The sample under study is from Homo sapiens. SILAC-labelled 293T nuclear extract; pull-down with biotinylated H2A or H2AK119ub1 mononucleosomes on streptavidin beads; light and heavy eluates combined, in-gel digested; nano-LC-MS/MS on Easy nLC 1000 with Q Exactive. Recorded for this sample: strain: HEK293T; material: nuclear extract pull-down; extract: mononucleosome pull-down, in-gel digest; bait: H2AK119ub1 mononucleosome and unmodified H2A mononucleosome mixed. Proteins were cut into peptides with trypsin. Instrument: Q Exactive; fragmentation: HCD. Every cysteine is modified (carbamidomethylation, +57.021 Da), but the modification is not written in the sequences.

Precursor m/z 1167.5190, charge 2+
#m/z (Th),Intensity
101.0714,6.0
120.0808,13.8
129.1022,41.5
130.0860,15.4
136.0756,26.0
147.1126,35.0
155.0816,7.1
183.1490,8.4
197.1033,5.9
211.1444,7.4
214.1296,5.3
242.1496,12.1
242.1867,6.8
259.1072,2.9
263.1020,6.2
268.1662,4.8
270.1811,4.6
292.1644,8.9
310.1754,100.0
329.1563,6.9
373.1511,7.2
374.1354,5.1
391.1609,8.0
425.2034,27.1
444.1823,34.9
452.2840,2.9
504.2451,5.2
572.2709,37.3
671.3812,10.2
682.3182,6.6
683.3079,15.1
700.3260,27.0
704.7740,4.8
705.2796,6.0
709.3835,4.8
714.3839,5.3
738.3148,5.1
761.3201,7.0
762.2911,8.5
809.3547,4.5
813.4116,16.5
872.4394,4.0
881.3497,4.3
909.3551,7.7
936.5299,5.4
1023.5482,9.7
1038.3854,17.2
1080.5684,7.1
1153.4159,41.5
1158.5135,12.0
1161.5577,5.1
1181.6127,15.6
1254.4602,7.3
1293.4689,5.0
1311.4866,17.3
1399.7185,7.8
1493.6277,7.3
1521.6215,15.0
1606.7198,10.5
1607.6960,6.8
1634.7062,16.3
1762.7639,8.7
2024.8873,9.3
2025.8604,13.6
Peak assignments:
- 310.1754: y2
- 129.1022: y1-18
- 1153.4159: b10
- 572.2709: y4
- 147.1126: y1
- 444.1823: b4
- 425.2034: y3
- 700.3260: y5
- 136.0756: Y immonium
- 1311.4866: b12
- 1038.3854: b9
- 813.4116: y6
- 1634.7062: b15
- 1181.6127: y10
- 130.0860: y1-17
- 683.3079: y5-17
- 1521.6215: b14
- 120.0808: F immonium
- 242.1496: int LQ
- 1158.5135: precursor-18^2+
- 1606.7198: a15
- 1023.5482: y8
- 292.1644: y2-18
- 1762.7639: b16
- 183.1490: int PL-28
- 391.1609: int QFD
- 909.3551: b8
- 211.1444: int PL
- 1493.6277: a14
- 1254.4602: b11
- 1080.5684: y9
- 155.0816: int GP
- 761.3201: b14^2+
- 329.1563: b3
- 682.3182: y5-18
- 263.1020: int FD
- 705.2796: b13^2+ isotope
- 101.0714: Q immonium
- 197.1033: b2-17
- 714.3839: int PLLQFD
- 214.1296: b2
- 504.2451: int LQFD
- 1293.4689: b12-18
- 704.7740: b13^2+
- 268.1662: int GPL
- 881.3497: a8
- 452.2840: int PLLQ
Proposed sequence: GRDDCGTFEDTGPLLQFDYK
Confidence: almost certain, 99%
Chemical formula: C101H148N26O36S
Bond coverage: 15 of 19
Protein match: Ribosomal RNA processing protein 1 homolog B (RRP1B, Q14684)
Protein positions: 282-301
Protein's organism: Homo sapiens
Measured neutral mass: 2333.023 Da
Order taken from the database: G1-R2, C5-F8